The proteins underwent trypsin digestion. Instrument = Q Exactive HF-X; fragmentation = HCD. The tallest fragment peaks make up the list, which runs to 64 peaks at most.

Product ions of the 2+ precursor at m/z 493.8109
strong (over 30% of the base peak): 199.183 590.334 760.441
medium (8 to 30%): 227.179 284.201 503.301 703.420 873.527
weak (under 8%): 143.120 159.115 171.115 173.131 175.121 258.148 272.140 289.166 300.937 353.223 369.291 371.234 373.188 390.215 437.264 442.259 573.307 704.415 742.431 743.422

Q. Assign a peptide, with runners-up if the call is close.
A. LLGLSITNR
Posterior probability: 99%

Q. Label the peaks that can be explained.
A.
y1 175.121
y2 289.166
y3 390.215
y4 503.301
y5 590.334
y6 703.420
y7 760.441
y8 873.527
y8^2 437.264
b2 227.179
b3 284.201
y2-NH3 272.140
y3-NH3 373.188
y5-NH3 573.307
y7-H2O 742.431
y7-NH3 743.422
a2 199.183
internal LG-CO 143.120
internal LG 171.115
internal GLS 258.148
internal LGLS 371.234

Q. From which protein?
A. Alcohol dehydrogenase (eutG, A0A1D2KHZ6, Brochothrix thermosphacta), residues 298 to 306.

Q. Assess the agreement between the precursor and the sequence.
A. We calculate m/z 493.8033, so the error is +15.4 ppm.